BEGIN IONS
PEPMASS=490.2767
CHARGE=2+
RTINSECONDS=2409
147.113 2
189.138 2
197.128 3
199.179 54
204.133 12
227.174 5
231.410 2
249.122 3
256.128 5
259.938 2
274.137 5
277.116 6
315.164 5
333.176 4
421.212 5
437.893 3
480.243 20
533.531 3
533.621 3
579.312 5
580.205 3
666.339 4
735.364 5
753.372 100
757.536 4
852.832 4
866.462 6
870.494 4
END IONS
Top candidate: LISSVFEGK
Confidence: near certain
Mods: none
Intensity explained: 87%
Order taken from the database: none
Annotation: 753.37 = y7; 199.18 = a2; 480.24 = y4; 204.13 = y2; 866.46 = y8; 277.12 = FE internal; 256.13 = SSV-H2O internal; 227.17 = b2; 579.31 = y5; 274.14 = SSV internal; 315.16 = y3-H2O; 735.36 = y7-H2O; 333.18 = y3; 666.34 = y6; 249.12 = FE-CO internal; 147.11 = y1

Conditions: Taxonomy: Arabidopsis thaliana. The proteins underwent trypsin digestion.